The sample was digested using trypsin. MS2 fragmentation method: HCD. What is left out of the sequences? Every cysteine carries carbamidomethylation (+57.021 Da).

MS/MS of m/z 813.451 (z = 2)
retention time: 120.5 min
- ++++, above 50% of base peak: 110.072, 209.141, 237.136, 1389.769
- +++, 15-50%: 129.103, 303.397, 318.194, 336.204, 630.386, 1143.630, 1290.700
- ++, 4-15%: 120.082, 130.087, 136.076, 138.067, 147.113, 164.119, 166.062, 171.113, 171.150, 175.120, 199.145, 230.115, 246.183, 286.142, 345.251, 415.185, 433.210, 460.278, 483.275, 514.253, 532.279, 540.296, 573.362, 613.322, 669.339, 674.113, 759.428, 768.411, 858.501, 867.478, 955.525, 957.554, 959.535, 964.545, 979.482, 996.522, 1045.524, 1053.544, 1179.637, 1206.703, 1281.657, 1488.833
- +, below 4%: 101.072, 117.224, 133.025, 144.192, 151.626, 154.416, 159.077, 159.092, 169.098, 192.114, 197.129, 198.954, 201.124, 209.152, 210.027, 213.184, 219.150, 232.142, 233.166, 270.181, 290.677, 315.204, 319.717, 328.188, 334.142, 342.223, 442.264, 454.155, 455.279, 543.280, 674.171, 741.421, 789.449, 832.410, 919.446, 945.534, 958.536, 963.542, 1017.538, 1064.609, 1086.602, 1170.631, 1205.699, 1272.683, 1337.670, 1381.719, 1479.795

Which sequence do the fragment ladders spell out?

Precursor at m/z 813.451 and 2+, hence neutral mass 1624.887 Da.

With water plus a proton (19.018) as the starting point, the y ladder from the C-terminus reads:
y1 147.113: +128.095 = K
y2 246.183: +99.070 = V
y3 345.251: +99.068 = V
y4 460.278: +115.027 = D
y5 573.362: +113.084 = L/I
y6 630.386: +57.024 = G
y7 759.428: +129.042 = E
y8 858.501: +99.073 = V
y10 1086.602: +228.101 = a gap that fits D + L/I, or E + V, or M + P, or N + N (order open)
y11 1143.630: +57.028 = G
y12 1290.700: +147.070 = F
y13 1389.769: +99.069 = V
y14 1488.833: +99.064 = V
Intact peptide (MH+) less the final y ion: 137.06 = H

For the b series, read from the N-terminus and start from a proton (1.007):
b2 237.136: +236.129 = a gap that fits H + V (order open)
b3 336.204: +99.068 = V
b4 483.275: +147.071 = F
b5 540.296: +57.021 = G
b6 669.339: +129.043 = E
b7 768.411: +99.072 = V
b8 867.478: +99.067 = V
b9 996.522: +129.044 = E
b10 1053.544: +57.022 = G
b12 1281.657: +228.113 = a gap that fits D + L/I, or E + V, or M + P (order open)
b14 1479.795: +198.138 = a gap consistent with V + V
The gap from the last b ion to the whole peptide (MH+, less water) is 128.09, which corresponds to K

The matched peptide is HVVFGEVVEGLDVVK, calculated mass 1624.882 Da. Telling L from I takes more than these masses.

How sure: 99%
What each peak is: y1 (147.113); y2 (246.183); y3 (345.251); y4 (460.278); y5 (573.362); y6 (630.386); y7 (759.428); y8 (858.501); y10 (1086.602); y11 (1143.630); y12 (1290.700); y13 (1389.769); y14 (1488.833); b2 (237.136); b3 (336.204); b4 (483.275); b5 (540.296); b6 (669.339); b7 (768.411); b8 (867.478); b9 (996.522); b10 (1053.544); b12 (1281.657); b14 (1479.795); y1-H2O (129.103); y1-NH3 (130.087); y4-H2O (442.264); y7-H2O (741.421); y12-H2O (1272.683); b3-H2O (318.194); a2 (209.141); a4 (455.279); internal GL (171.113); internal VV-CO (171.150); internal VV (199.145); internal GEV (286.142); internal EVV (328.188); internal FGE (334.142); internal EGLD (415.185); internal VFGE (433.210); imm H (110.072); imm F (120.082)